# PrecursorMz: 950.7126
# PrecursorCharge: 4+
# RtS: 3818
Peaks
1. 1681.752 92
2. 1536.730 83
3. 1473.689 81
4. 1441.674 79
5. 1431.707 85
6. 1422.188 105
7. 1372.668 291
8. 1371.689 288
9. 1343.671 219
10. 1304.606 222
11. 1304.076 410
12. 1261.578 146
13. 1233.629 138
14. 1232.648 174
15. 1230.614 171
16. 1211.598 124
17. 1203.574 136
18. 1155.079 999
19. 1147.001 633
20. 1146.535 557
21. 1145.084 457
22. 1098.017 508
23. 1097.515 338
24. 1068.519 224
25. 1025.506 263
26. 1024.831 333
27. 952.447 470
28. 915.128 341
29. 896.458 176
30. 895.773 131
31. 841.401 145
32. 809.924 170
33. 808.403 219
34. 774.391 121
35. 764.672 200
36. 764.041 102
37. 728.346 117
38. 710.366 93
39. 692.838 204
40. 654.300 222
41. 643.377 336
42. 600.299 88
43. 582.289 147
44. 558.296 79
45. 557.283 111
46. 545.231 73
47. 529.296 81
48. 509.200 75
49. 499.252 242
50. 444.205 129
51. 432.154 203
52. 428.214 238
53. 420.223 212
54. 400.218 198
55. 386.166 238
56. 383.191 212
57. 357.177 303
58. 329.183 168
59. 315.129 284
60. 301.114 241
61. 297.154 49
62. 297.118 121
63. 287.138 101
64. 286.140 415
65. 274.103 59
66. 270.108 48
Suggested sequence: LGDAAATENNTGPEAVGPSRPLPEAPHGAVDSGMLWSK (90%)
Theoretical neutral mass: 3798.8272 Da | Error: -1.5 ppm | Protein match: SH3 and PX domain-containing protein 2B (Sh3pxd2b, A2AAY5) | Residues: 449-486 | Protein's organism: Mus musculus | Order not fixed by the main ion series: L1-D3, E8-T11, G12-V16, G17-L22, P23-A25, P26-D31, S32-L35, W36-K38
Fragment annotation:
420.223: y3+ +WSK
808.403: y7+
692.838: y13++
841.401: y16++ +PEA
1145.084: y22++
1371.689: y27++
286.140: b3+ +LGD
357.177: b4+ +A
428.214: b5+ +A
499.252: b6+ +A
600.299: b7+ +T
582.289: b7-H2O+
329.183: a4+
400.218: a5+
315.129: internal GDAA

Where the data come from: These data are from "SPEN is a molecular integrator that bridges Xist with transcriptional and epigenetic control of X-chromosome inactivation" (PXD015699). Sampled organism(s): Mus musculus. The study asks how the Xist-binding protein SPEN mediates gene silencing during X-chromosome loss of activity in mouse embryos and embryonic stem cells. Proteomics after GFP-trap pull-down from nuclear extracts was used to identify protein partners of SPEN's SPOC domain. Sample conditions: material: nuclear extract; extract: GFP-trap immunoprecipitate. The digest was prepared with trypsin. The peptide ions were fragmented by HCD; the mass spectrometer was Q Exactive HF-X.